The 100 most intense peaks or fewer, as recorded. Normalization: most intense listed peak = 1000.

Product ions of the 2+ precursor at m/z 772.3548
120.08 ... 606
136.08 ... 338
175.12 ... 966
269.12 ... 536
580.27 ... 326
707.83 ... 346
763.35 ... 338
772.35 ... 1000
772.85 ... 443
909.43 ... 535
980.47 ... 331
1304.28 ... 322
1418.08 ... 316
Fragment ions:
175.12 → y1
580.27 → y4
909.43 → y7
980.47 → y8
707.83 → y11²⁺
269.12 → b2-NH3
763.35 → p-H2O²⁺
772.35 → p²⁺
120.08 → Imm-F
136.08 → Imm-Y
Proposed peptides:
1. ERDYATVEEFER (0.90)
Matched intensity: 83%; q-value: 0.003; Neutral mass: 1542.695 Da; Order taken from the database: R2-Y4, T6-E8, E9-E11

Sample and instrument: The biological source of the sample is Haloferax volcanii. The study maps the protein-protein interaction network of archaeal translation initiation factors and RNA polymerase subunits in Haloferax volcanii. N-terminally His6-tagged baits were overproduced in deletion or wild-type strains, affinity isolated under high salt, and co-isolated proteins identified by LC-MS/MS, with DHFR-overproducing and empty-vector strains as negative controls, in three biological replicates. The sample: material: cytoplasmic extract, nickel affinity eluate; extract: His6-tag co-affinity isolation, tryptic digest. Proteolysis was carried out with trypsin. Instrument: LTQ Orbitrap Velos; fragmentation: HCD.